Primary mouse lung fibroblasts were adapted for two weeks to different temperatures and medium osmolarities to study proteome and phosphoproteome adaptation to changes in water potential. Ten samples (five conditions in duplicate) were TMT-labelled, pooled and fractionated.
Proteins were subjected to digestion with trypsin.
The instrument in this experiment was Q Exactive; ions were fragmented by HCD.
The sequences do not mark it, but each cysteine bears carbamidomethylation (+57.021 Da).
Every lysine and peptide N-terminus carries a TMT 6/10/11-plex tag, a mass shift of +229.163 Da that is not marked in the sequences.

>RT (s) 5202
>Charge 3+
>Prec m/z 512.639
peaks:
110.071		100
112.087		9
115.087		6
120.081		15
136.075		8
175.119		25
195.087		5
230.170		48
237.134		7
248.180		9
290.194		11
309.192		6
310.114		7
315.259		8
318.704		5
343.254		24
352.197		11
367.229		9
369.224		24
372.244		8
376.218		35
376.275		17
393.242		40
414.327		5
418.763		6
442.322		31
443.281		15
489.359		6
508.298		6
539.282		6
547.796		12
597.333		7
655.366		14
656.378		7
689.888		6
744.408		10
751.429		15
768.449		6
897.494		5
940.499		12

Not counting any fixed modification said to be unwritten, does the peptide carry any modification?
The answer is no.

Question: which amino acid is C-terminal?
R = arginine.

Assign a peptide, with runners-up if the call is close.
LVHGDIFRPPR
Posterior probability: 0.99

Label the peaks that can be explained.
{"175.119": "y1", "369.224": "y3", "393.242": "y6++", "547.796": "y9++", "597.333": "y10++", "343.254": "b1", "442.322": "b2", "290.194": "b3++", "318.704": "b4++", "751.429": "b5", "376.218": "b5++", "352.197": "y3-NH3", "508.298": "y4-NH3", "655.366": "y5-NH3", "768.449": "y6-NH3", "940.499": "y8-NH3", "539.282": "y9-NH3++", "315.259": "a1", "414.327": "a2", "195.087": "internal-HG", "237.134": "internal-VH", "310.114": "internal-HGD", "110.071": "imm(H)", "112.087": "imm(R-NH3)", "120.081": "imm(F)", "230.170": "cleaved tag"}